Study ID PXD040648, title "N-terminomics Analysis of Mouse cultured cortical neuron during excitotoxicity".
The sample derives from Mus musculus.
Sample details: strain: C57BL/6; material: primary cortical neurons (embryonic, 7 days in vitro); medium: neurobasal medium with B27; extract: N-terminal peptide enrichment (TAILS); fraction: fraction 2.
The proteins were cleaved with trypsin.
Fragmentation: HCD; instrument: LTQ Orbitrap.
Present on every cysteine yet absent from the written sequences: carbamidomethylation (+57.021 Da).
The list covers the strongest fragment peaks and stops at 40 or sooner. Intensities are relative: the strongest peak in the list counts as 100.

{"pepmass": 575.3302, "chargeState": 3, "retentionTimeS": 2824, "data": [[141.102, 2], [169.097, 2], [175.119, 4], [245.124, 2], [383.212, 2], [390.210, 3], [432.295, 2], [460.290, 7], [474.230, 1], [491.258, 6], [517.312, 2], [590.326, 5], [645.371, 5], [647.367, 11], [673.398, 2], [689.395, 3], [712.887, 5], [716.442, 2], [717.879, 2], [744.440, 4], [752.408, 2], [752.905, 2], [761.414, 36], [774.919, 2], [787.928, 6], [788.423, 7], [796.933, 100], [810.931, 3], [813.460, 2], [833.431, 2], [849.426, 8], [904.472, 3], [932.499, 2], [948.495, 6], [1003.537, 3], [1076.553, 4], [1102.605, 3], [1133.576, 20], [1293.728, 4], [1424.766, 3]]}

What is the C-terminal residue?
R (arginine).

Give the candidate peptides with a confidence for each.
[+32.0564]-VAPMK[+32.0564]GQVCVVTGASR (confidence 0.90)

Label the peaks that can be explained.
- y15++, 796.93
- y14++, 761.41
- y11, 1133.58
- y12++, 647.37
- y8, 849.43
- int. APMK[+32.0564], 460.29
- y15-NH3++, 788.42
- y15-H2O++, 787.93
- y5, 491.26
- y9, 948.50
- y6, 590.33
- y13++, 712.89
- y1, 175.12
- y12, 1293.73
- y10, 1076.55
- y7, 689.40
- y13, 1424.77
- y4, 390.21
- int. AP, 169.10
- int. PMK[+32.0564]GQV, 673.40
- y14-NH3++, 752.91
- y2-NH3, 245.12
- int. AP-CO, 141.10
- y14-H2O++, 752.41
- y5-NH3, 474.23

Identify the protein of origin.
Dehydrogenase/reductase SDR family member 1 (Dhrs1, Q99L04), residues 2 to 17.

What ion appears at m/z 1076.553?
The peak at m/z 1076.553 belongs to y10, i.e. the last 10 residues (QVCVVTGASR), charge 1+.

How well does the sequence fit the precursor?
Referenced to the computed m/z of 575.3314, the error is -2.1 ppm.

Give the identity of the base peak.
The annotation at m/z 796.933 is y15++, which stands for the last 15 residues (APMKGQVCVVTGASR), charge 2+.